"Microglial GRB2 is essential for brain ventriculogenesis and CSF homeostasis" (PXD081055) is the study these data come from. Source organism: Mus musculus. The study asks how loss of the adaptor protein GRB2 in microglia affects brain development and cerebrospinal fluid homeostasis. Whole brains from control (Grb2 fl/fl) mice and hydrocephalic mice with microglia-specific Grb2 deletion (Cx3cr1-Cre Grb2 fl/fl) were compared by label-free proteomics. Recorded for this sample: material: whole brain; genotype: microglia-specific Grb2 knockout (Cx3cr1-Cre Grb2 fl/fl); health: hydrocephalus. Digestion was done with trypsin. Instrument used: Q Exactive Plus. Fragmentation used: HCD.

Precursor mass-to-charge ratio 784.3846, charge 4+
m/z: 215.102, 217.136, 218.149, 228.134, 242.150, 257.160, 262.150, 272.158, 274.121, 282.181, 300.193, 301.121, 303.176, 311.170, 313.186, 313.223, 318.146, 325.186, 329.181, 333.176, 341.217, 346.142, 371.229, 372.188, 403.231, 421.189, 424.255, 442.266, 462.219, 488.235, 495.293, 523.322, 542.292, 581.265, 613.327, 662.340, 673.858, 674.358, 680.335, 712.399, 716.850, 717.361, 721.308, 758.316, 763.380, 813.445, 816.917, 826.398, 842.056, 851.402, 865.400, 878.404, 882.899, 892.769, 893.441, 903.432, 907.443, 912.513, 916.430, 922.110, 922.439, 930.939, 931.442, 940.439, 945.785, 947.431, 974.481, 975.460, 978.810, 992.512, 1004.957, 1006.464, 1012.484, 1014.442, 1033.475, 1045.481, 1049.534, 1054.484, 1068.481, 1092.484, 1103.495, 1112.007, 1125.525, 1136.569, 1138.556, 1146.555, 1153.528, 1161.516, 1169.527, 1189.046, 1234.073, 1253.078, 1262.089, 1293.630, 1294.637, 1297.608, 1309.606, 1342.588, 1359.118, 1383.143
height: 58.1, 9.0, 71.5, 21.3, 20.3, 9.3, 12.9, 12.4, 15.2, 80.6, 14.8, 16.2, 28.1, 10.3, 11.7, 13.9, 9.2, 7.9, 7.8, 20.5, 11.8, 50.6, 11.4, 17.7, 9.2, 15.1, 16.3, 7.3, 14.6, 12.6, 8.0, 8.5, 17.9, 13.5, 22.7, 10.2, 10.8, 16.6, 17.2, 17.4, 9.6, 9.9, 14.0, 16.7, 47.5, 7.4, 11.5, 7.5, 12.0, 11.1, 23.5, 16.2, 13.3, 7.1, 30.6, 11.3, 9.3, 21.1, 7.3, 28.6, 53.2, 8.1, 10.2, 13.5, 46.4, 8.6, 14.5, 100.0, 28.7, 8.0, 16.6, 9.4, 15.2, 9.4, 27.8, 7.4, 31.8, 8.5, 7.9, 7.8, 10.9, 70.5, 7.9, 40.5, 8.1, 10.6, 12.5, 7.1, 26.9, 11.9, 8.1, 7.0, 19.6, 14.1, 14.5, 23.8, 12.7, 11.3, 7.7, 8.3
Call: VTVAGLAGKDPVQCSRDVM[Oxidation]ICPDTSLEDAK
Certainty: 99%
Chemical formula: C130H220N36O47S3
Theoretical neutral mass: 3133.5094 Da
Error: -0.0 ppm
Matched intensity: 54%
Bond coverage: 15 of 29
Protein's organism: Mus musculus
Residues the ladder does not order: G5-L6, G8-K9, P11-C21, S25-L26, A29-K30
Ion assignments:
mz,ion
215.102,internal-DV
218.149,y2
228.134,internal-VQ
242.150,internal-AGL
257.160,internal-AGK
272.158,internal-TVA
282.181,b3-H2O
300.193,b3
313.186,internal-AGLA
325.186,internal-PVQ
329.181,internal-TVAG
333.176,y3
341.217,internal-VAGL
371.229,b4
372.188,internal-AGKD
462.219,y4
488.235,y9(2+)
523.322,b6-H2O
662.340,y6
763.380,y7
865.400,y24(3+)
878.404,y8
912.513,b10
922.110,y26(3+)
922.439,y26(3+) M+1
945.785,y27(3+)
975.460,y9
978.810,y28(3+)
1004.957,y18-H2O(2+)
1012.484,y29(3+)
1054.484,y19-H2O(2+)
1103.495,y20-NH3(2+)
1112.007,y20(2+)
1169.527,y21(2+)
1253.078,y23-H2O(2+)
1262.089,y23(2+)
1297.608,y24(2+)